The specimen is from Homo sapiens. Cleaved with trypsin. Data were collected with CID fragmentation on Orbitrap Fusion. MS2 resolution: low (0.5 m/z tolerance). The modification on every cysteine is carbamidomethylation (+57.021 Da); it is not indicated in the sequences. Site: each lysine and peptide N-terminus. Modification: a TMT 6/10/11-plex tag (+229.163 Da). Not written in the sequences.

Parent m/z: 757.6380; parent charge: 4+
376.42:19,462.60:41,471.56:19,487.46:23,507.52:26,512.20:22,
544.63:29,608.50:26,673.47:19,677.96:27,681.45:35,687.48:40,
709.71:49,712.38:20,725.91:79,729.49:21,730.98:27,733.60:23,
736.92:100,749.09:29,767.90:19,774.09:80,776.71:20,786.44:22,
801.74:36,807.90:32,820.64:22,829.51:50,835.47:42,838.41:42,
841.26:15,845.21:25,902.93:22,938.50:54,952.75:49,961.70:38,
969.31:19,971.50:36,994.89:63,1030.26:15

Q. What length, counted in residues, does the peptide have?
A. Residues: 23.

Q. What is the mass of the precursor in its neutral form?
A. By the relation M = (m/z − 1.00728) × 4, M is 3026.523 Da.

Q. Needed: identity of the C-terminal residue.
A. The residue is lysine (K).

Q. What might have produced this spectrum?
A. EQPQQTVIADHSLSASHMETTMK, confident

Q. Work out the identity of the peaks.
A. 376.42 is y1+, 507.52 is y2+, 608.50 is y3+, 709.71 is y4+, 838.41 is y5+, 776.71 is y12++, 845.21 is y13++, 902.93 is y14++, 994.89 is y16++, 487.46 is b2+, 712.38 is b4+, 471.56 is b6++, 961.70 is b16++, 1030.26 is b17++, 687.48 is b17+++, 820.64 is y5-H2O+

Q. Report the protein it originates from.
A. THO complex subunit 5 (THOC5, Q13769), residues 455 to 477.

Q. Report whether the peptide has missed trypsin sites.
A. There are none.